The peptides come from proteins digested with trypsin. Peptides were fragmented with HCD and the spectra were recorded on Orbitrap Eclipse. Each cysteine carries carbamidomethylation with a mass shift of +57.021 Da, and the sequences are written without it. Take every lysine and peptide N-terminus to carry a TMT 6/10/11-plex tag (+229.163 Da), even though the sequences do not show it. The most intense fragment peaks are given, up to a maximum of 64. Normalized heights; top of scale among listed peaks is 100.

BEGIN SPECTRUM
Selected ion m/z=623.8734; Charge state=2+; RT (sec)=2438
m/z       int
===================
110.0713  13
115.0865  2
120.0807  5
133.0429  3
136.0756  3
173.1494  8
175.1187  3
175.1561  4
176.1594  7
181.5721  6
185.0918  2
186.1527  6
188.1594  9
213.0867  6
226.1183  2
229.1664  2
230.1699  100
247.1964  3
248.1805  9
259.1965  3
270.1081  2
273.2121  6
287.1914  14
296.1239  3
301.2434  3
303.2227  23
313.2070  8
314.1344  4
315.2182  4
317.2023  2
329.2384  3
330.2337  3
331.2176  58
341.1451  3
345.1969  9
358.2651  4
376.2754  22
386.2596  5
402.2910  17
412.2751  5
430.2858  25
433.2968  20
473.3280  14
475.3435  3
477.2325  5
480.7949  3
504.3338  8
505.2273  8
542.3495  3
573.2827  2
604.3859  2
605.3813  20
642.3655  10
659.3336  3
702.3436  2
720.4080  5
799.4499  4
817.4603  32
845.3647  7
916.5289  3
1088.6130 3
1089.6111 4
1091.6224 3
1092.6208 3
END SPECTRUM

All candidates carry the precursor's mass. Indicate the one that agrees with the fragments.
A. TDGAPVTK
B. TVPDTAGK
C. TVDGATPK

B, TVPDTAGK. Tally of matched b and y ions: 3 for A, 10 for B and 6 for C.

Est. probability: 99%
Annotation: y1 (376.2754) | y2 (433.2968) | y3 (504.3338) | y4 (605.3813) | y5 (720.4080) | y6 (817.4603) | y7 (916.5289) | b1 (331.2176) | b2 (430.2858) | b4 (642.3655) | y1-H2O (358.2651) | y6-H2O (799.4499) | b2-H2O (412.2751) | a1 (303.2227) | a2 (402.2910) | internal PD-CO (185.0918) | internal PD (213.0867) | internal PDT-H2O (296.1239) | internal PDT (314.1344) | tag ion (230.1699)